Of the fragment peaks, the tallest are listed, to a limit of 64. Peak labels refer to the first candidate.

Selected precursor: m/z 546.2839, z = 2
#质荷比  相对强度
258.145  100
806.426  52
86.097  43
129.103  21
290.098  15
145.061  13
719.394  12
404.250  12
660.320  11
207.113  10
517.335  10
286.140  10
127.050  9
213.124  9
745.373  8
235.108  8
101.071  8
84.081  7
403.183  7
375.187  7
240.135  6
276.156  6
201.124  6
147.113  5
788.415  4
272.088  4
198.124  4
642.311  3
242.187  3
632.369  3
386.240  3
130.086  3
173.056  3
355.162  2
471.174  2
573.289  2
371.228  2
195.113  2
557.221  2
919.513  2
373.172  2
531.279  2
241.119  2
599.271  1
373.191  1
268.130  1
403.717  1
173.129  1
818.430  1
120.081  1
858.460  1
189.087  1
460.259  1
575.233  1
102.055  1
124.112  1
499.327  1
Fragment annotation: 147.113 -> y1 +K, 276.156 -> y2 +E, 404.250 -> y3 +K, 517.335 -> y4 +I, 719.394 -> y6 +SD, 806.426 -> y7 +S, 403.717 -> y7^2, 919.513 -> y8 +L, 460.259 -> y8^2, 173.056 -> b1 +(+57.02)-D, 286.140 -> b2 +L, 373.172 -> b3 +S, 575.233 -> b5 +SD, 129.103 -> y1-H2O, 130.086 -> y1-NH3, 386.240 -> y3-H2O, 499.327 -> y4-H2O, 788.415 -> y7-H2O, 268.130 -> b2-H2O, 355.162 -> b3-H2O, 557.221 -> b5-H2O, 145.061 -> a1, 258.145 -> a2, 173.129 -> LS-CO internal, 201.124 -> LS internal, 242.187 -> IK internal, 272.088 -> SSD-H2O internal, 290.098 -> SSD internal, 371.228 -> IKE internal, 403.183 -> LSSD internal, 84.081 -> imm. K-NH3, 86.097 -> imm. L/I, 102.055 -> imm. E
Best match: (+57.02)-DLSSDIKEK
Confidence in the match: weak, 60%
Competing matches: D(+57.02)LSSDIKEK, very weak, 30%
Neutral mass: 1090.553 Da

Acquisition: The sample originates from Rattus norvegicus. Enzyme used for proteolysis: trypsin.